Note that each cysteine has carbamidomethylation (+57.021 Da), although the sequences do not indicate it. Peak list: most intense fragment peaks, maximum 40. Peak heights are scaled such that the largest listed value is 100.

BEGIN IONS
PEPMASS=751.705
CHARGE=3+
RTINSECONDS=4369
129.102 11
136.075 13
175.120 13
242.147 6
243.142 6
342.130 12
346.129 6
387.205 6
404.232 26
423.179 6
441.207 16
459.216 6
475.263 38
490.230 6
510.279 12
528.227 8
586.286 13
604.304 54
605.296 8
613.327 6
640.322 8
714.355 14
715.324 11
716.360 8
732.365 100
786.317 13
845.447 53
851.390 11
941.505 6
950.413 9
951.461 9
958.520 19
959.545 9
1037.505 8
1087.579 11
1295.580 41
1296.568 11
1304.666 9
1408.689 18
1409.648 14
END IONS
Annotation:
175.12,y1
404.23,y3
475.26,y4
604.30,y5
732.37,y6
845.45,y7
958.52,y8
1087.58,y9
510.28,b4
851.39,b7
1037.51,b9
1295.58,b11
1408.69,b12
387.21,y3-NH3
586.29,y5-H2O
714.36,y6-H2O
715.32,y6-NH3
941.51,y8-NH3
342.13,internal-PED
528.23,internal-PEDVS
136.08,Imm-Y
Match: AKFYPEDVSEELIQEATQR
Reliability: 99%
Calculated mass: 2252.0961 Da
Cleavages seen: 11 of 18
Precursor neutral mass: 2252.093 Da

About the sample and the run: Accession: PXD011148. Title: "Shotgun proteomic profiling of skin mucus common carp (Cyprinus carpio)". Source species: Cyprinus carpio. Experimental condition: material: skin mucus; treatment: non-exposed control; group: non-exposed control. enzyme=trypsin. Instrument = TripleTOF 5600.